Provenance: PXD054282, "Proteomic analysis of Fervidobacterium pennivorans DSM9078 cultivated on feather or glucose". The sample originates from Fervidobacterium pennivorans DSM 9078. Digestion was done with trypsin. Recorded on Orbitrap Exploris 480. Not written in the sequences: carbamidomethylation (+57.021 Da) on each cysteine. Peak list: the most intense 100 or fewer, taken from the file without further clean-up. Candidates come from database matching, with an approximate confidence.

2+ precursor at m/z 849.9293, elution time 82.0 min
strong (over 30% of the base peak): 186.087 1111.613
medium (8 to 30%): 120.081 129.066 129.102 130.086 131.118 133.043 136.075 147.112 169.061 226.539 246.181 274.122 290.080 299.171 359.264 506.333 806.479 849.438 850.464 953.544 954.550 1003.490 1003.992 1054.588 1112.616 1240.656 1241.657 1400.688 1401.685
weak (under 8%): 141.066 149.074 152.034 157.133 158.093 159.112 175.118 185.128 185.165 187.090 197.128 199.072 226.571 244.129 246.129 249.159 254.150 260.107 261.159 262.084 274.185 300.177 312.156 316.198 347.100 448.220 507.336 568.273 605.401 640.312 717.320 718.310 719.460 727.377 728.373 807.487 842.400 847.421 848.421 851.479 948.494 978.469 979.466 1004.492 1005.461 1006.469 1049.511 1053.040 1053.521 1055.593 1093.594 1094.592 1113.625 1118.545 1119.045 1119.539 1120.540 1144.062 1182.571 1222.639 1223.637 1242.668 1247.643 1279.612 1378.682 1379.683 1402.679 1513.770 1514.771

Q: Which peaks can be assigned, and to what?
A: 147.112 is y1 | 246.181 is y2 | 359.264 is y3 | 506.333 is y4 | 605.401 is y5 | 806.479 is y7 | 953.544 is y8 | 1054.588 is y9 | 1111.613 is y10 | 1240.656 is y11 | 1400.688 is y12 | 1513.770 is y13 | 186.087 is b2 | 299.171 is b3 | 129.102 is y1-H2O | 130.086 is y1-NH3 | 1093.594 is y10-H2O | 1222.639 is y11-H2O | 169.061 is b2-NH3 | 158.093 is a2 | 261.159 is int(FL) | 262.084 is int(CE-CO) | 274.122 is int(LC) | 290.080 is int(CE) | 347.100 is int(CEG) | 448.220 is int(FSNV) | 120.081 is immonium F | 133.043 is immonium C(cam) | 187.090 is b2 M+1 | 300.177 is b3 M+1 | 507.336 is y4 M+1 | 807.487 is y7 M+1 | 954.550 is y8 M+1 | 1055.593 is y9 M+1 | 1094.592 is y10-H2O M+1 | 1112.616 is y10 M+1 | 1113.625 is y10 M+2 | 1223.637 is y11-H2O M+1 | 1241.657 is y11 M+1 | 1242.668 is y11 M+2 | 1401.685 is y12 M+1 | 1402.679 is y12 M+2 | 1514.771 is y13 M+1

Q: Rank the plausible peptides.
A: GQLCEGTFSNVFLVK - near certain, 99%